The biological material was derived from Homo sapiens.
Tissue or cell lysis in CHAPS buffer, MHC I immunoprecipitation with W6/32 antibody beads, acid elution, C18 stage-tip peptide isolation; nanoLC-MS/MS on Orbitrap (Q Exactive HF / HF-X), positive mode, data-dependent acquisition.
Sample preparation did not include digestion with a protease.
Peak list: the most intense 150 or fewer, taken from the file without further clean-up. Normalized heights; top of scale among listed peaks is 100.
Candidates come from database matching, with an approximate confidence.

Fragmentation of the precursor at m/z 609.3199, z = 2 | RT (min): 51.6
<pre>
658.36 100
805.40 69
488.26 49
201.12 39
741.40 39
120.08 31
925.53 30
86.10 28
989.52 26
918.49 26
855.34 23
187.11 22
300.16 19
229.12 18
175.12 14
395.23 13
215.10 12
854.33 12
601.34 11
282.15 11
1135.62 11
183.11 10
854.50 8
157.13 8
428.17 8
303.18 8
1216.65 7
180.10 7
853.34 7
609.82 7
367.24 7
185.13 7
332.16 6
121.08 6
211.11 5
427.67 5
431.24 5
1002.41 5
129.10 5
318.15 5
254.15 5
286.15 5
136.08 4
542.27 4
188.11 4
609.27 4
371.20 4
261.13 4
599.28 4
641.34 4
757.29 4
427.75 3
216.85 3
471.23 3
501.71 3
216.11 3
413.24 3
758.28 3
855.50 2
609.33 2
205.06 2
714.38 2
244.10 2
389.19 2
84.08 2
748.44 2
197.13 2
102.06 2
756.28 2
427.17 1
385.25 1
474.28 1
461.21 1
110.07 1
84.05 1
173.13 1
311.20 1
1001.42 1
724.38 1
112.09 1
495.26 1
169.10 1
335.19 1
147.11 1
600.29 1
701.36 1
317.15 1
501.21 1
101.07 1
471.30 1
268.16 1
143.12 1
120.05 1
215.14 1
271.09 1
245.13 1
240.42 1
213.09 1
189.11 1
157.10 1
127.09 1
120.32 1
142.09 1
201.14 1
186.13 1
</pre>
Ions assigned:
  175.12 y1 +R
  303.18 y2 +Q
  431.24 y3 +Q
  488.26 y4 +G
  601.34 y5 +L
  658.36 y6 +G
  805.40 y7 +M(+15.99)
  918.49 y8 +L
  989.52 y9 +A
  229.12 b2 +EV
  300.16 b3 +A
  413.24 b4 +L
  286.15 y2-NH3
  471.23 y4-NH3
  641.34 y6-NH3
  741.40 y7-CH4SO
  925.53 y9-CH4SO
  211.11 b2-H2O
  282.15 b3-H2O
  395.23 b4-H2O
  542.27 b5-H2O
  599.28 b6-H2O
  102.06 a1
  201.12 a2
  385.25 a4
  157.13 int(AL-CO)
  185.13 int(AL)
  205.06 int(M(+15.99)G)
  261.13 int(LM(+15.99))
  318.15 int(LM(+15.99)G)
  332.16 int(ALM(+15.99))
  389.19 int(ALM(+15.99)G)
  84.05 imm(E-H2O)
  86.10 imm(L/I)
  101.07 imm(Q)
  112.09 imm(R-NH3)
Rank 1: EVALM(+15.99)GLGQQR
ID confidence: secure
Modified residues: oxidation on M5
Chemical formula: C50H88N16O17S
Calculated mass: 1216.6234 Da
Explained intensity: 67%
Bonds covered: 9 of 10
Protein: Zinc finger SWIM domain-containing protein 5 (ZSWIM5, Q9P217)
Protein positions: 663-673
Species: Homo sapiens
Neutral mass: 1216.625 Da
Order not shown by the fragments: E1-V2